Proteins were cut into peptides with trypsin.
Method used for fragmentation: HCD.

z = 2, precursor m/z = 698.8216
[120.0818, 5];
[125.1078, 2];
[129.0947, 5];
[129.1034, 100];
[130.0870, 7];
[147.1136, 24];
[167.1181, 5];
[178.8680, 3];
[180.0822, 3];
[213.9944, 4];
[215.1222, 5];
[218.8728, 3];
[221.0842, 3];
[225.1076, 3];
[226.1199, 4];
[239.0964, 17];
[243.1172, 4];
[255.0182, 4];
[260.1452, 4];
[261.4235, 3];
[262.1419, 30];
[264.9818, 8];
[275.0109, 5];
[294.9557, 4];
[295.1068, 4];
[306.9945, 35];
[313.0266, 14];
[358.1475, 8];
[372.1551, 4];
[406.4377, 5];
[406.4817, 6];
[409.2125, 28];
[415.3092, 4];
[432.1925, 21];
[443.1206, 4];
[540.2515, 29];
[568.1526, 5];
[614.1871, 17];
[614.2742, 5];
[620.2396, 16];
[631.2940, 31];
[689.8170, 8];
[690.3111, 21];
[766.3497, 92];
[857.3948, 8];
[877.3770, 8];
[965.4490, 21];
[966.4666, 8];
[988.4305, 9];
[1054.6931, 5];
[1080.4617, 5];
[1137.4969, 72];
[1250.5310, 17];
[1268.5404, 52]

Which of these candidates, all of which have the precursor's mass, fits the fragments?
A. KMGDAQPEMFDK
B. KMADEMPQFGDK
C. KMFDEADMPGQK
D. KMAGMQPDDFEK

Choice A (KMGDAQPEMFDK). Ion types: b and y; matched: 15 for A, 6 for B, 5 for C and 5 for D.

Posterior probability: 99%
Interpreted peaks:
147.1136,y1
262.1419,y2
409.2125,y3
540.2515,y4
766.3497,y6
965.4490,y8
1080.4617,y9
1137.4969,y10
1268.5404,y11
260.1452,b2
432.1925,b4
631.2940,b6
857.3948,b8
988.4305,b9
1250.5310,b11
129.1034,y1-H2O
130.0870,y1-NH3
877.3770,y7-NH3
243.1172,b2-NH3
614.2742,b6-NH3
689.8170,parent-H2O 2+
690.3111,parent-NH3 2+
226.1199,internal-QP
358.1475,internal-PEM
372.1551,internal-GDAQ
620.2396,internal-PEMFD
120.0818,imm F